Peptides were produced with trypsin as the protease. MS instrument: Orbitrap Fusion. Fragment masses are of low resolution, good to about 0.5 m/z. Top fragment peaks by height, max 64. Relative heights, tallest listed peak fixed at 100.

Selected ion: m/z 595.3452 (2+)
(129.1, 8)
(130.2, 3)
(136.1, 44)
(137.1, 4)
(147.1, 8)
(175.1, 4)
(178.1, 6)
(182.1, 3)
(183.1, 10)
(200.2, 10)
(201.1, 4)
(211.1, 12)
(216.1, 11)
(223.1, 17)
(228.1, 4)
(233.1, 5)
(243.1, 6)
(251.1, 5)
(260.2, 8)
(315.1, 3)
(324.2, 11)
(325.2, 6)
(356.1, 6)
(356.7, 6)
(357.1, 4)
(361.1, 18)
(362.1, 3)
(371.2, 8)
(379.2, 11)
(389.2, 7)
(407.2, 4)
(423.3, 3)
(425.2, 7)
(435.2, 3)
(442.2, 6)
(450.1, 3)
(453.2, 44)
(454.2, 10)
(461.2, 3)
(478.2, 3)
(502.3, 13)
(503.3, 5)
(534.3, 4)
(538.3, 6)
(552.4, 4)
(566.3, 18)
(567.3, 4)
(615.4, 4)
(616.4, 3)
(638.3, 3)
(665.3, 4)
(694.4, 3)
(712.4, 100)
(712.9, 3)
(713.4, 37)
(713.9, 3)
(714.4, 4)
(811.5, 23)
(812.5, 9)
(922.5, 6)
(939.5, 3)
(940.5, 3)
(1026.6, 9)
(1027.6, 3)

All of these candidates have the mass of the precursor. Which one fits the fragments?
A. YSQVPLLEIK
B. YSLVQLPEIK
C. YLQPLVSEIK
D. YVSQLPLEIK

A, peptide YSQVPLLEIK.

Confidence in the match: near certain
Identified fragments: y1 at 147.1 | y2 at 260.2 | y3 at 389.2 | y4 at 502.3 | y5 at 615.4 | y6 at 712.4 | y6++ at 356.7 | y7 at 811.5 | y8 at 939.5 | y9 at 1026.6 | b2 at 251.1 | b3 at 379.2 | b4 at 478.2 | y1-H2O at 129.1 | y2-NH3 at 243.1 | y3-H2O at 371.2 | y6-H2O at 694.4 | y8-NH3 at 922.5 | b2-H2O at 233.1 | b3-H2O at 361.1 | a2 at 223.1 | a4 at 450.1 | y4 iso1 at 503.3 | y7 iso1 at 812.5 | y9 iso1 at 1027.6